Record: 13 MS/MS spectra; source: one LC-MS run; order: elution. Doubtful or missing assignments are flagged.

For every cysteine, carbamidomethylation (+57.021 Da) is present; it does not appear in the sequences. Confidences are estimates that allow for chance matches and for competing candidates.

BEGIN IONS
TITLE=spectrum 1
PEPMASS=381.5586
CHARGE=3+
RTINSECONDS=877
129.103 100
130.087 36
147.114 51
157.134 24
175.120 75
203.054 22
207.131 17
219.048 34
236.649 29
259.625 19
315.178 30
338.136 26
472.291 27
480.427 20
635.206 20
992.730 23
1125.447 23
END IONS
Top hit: none found

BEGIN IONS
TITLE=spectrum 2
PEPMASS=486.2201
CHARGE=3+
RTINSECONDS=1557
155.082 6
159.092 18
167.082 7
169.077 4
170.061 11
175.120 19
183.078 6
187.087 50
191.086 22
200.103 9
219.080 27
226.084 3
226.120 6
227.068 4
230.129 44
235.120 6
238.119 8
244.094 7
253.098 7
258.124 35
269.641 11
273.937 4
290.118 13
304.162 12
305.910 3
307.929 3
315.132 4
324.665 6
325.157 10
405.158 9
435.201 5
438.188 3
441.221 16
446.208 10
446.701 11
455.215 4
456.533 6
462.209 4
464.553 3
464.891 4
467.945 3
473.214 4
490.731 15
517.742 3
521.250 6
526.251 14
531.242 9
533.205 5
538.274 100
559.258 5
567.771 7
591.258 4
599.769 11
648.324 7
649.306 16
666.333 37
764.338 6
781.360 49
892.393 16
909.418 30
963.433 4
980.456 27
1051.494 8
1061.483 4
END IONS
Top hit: unidentified
Seems to contain ions of: AWM[Oxidation]AAQDQPHER [z=3] - y1 175.120, b2 258.124, y2 304.162, b3 405.158, y3 441.221, y4 538.274, y5 666.333, y6 781.360, y7 909.418, y8 980.456, y9 1051.494

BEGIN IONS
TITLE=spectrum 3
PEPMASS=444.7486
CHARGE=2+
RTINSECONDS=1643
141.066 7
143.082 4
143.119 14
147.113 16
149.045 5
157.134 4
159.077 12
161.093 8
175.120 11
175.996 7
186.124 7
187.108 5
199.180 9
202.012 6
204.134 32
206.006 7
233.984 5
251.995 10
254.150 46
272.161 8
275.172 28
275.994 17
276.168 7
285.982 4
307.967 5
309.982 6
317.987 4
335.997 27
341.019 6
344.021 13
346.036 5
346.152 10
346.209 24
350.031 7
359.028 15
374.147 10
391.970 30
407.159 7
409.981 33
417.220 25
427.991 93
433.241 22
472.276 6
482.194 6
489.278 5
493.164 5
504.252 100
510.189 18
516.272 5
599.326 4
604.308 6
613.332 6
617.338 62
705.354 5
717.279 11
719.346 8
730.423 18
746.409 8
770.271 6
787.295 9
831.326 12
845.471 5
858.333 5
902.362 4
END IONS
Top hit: GTLLSGGQR, probability 90%
Formula: C36H65N13O13
Annotation:
504.252  y5
617.338  y6
254.150  b3-H2O
417.220  y4
730.423  y7
159.077  b2
175.120  y1
272.161  b3
141.066  b2-H2O
472.276  b5
599.326  y6-H2O

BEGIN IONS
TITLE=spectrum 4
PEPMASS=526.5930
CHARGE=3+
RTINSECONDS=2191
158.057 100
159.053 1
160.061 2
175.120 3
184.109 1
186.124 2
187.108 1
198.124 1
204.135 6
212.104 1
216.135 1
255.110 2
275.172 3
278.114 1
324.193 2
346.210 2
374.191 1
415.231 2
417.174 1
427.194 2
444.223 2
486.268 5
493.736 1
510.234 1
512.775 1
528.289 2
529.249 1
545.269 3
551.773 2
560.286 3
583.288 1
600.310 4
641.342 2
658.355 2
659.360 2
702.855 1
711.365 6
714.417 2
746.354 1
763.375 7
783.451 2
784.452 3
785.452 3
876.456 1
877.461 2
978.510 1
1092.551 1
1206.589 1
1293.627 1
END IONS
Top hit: unassigned

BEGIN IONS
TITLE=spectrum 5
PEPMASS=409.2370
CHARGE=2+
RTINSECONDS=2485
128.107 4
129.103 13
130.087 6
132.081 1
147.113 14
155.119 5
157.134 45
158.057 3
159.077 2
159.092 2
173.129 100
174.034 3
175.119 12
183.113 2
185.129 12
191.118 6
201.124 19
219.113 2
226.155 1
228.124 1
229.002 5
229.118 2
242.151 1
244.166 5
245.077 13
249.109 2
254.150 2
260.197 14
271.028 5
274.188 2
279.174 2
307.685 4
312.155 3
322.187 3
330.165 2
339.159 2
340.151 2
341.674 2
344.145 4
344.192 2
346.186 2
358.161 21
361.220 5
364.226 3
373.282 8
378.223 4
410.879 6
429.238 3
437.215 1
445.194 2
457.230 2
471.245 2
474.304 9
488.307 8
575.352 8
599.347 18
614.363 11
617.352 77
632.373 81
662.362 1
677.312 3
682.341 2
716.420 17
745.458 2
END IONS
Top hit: TVEDIIK, probability 95%
Formula: C36H64N8O13
Annotation:
173.129  a2
617.352  y5
358.161  internal-EDI
201.124  b2
599.347  y5-H2O
716.420  y6
260.197  y2
147.113  y1
129.103  y1-H2O
245.077  internal-ED
488.307  y4
373.282  y3
130.087  y1-NH3
344.145  internal-VED
312.155  b3-H2O
471.245  internal-EDII
229.118  internal-VE
183.113  b2-H2O
340.151  internal-EDI-H2O
457.230  internal-VEDI
445.194  b4
330.165  b3
Likely also present: ALGTLSVR [z=2] - y1 175.119, b2 185.129, b3 242.151, y2 274.188, y3 361.220, y4 474.304, y5 575.352, y6 632.373, y7 745.458

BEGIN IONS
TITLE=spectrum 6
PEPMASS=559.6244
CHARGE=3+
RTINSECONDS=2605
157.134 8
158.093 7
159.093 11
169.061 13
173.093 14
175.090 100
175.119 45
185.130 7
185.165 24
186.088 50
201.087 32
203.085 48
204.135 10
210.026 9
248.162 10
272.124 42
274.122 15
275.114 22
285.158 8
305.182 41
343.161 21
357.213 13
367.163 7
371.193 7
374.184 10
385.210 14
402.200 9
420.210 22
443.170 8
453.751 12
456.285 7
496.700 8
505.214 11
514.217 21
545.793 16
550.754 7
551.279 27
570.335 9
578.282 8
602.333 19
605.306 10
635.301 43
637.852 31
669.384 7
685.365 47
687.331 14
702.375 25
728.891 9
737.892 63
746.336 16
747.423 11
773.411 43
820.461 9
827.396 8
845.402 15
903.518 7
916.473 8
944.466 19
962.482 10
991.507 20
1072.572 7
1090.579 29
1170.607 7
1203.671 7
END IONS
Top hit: none found

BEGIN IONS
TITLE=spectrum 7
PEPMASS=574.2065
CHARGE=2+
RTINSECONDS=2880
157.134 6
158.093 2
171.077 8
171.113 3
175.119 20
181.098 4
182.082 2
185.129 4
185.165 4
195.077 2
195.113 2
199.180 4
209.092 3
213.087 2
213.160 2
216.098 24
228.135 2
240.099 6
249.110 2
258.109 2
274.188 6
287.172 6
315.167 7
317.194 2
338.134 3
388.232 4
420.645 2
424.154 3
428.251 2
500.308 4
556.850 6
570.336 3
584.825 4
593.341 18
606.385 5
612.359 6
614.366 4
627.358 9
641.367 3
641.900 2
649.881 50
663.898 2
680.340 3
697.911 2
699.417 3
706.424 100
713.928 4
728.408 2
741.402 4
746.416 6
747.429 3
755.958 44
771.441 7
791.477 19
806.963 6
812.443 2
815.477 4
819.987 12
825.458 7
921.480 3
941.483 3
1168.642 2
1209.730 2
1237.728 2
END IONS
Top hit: unknown

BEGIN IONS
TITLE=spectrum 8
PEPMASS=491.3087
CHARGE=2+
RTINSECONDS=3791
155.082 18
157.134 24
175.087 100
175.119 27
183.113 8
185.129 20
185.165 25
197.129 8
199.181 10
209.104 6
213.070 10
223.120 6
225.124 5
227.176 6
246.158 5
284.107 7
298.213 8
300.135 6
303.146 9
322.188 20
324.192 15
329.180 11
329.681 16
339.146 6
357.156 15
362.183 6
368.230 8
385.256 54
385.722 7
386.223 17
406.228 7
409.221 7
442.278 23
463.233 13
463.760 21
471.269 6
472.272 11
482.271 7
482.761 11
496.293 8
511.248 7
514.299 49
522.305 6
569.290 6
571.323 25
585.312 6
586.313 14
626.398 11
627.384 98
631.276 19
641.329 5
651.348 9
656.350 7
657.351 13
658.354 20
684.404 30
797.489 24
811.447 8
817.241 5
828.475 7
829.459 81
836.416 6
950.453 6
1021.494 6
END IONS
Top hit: ALLIEPAVR, probability 85%
Formula: C45H80N12O12
Annotation:
684.404  y6
175.119  y1
571.323  y5
797.489  y7
157.134  a2
442.278  y4
185.129  b2
298.213  b3

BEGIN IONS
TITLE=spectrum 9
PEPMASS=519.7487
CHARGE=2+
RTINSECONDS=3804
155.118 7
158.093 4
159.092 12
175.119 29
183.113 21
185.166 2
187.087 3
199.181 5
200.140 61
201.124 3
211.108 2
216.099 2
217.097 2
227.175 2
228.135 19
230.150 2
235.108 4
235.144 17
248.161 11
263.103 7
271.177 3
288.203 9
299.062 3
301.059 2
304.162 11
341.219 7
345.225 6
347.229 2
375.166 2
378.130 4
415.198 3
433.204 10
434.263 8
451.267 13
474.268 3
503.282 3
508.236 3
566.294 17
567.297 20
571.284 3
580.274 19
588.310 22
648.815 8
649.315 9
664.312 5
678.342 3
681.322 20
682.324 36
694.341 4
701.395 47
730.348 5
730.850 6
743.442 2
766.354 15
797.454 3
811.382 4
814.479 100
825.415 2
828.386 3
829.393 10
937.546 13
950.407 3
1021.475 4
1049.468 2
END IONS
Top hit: unidentified

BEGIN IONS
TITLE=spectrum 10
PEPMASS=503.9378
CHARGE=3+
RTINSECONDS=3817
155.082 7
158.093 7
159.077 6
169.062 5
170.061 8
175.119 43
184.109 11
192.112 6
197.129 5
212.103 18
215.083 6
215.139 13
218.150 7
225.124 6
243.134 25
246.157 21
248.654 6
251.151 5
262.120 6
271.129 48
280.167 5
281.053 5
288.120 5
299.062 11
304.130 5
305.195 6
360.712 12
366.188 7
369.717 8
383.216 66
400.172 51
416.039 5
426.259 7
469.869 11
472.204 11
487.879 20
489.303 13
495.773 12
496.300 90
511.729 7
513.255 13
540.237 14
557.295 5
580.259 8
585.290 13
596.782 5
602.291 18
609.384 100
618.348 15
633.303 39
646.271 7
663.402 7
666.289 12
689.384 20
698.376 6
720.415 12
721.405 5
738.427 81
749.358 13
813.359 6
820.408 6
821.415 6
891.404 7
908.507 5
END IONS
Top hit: VKELYGMAESALAK, probability 70%
Annotation:
633.303  y12-NH3²⁺
689.384  y7
618.348  y6
489.303  y5
218.150  y2
821.415  b7
Likely also present: SPTGEIIFGGETM[Oxidation]R [z=3] - y1 175.119, b5 472.204, b6 585.290, y6 666.289, b7 698.376, y7 813.359

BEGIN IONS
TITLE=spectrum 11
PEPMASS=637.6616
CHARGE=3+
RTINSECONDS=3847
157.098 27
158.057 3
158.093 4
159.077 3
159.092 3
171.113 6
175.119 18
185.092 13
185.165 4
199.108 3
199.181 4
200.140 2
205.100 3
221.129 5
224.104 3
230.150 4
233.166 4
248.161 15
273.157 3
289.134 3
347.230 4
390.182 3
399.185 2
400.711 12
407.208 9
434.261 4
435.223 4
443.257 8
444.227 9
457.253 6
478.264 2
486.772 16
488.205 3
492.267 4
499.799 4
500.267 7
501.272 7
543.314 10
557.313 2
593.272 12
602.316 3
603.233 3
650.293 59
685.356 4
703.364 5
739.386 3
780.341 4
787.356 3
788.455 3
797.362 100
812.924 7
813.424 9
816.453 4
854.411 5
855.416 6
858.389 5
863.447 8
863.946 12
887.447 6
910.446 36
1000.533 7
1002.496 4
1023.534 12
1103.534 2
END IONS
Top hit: none found

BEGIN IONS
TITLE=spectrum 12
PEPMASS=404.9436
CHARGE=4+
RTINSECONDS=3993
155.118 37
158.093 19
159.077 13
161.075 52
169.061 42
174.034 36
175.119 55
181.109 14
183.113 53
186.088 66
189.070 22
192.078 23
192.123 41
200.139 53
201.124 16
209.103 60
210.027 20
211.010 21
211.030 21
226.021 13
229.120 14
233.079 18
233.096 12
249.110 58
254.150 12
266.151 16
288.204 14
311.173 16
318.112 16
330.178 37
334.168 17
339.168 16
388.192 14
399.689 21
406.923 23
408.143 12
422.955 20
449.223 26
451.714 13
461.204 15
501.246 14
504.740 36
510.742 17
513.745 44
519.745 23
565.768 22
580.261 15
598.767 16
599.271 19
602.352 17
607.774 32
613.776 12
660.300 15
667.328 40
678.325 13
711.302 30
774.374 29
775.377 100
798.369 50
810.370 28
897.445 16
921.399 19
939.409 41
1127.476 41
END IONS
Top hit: no peptide assigned

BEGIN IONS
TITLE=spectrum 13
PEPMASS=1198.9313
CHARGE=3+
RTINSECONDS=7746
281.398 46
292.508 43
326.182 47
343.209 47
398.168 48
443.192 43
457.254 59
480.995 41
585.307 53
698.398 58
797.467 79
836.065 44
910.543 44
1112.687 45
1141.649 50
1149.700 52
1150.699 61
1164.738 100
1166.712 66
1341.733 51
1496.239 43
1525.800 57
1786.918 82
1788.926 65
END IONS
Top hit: unassigned

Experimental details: The sample derives from Chlamydomonas reinhardtii. The study examines how the LHC-like protein LHL4, induced by UV-B and blue light photoreceptor signalling in Chlamydomonas reinhardtii, protects photosystem II under light stress. Crosslinking mass spectrometry was applied to LHL4-containing blue native gel bands from thylakoids to map its interaction with monomeric photosystem II core complexes. Digestion: trypsin. These spectra were measured on Orbitrap Exploris 480.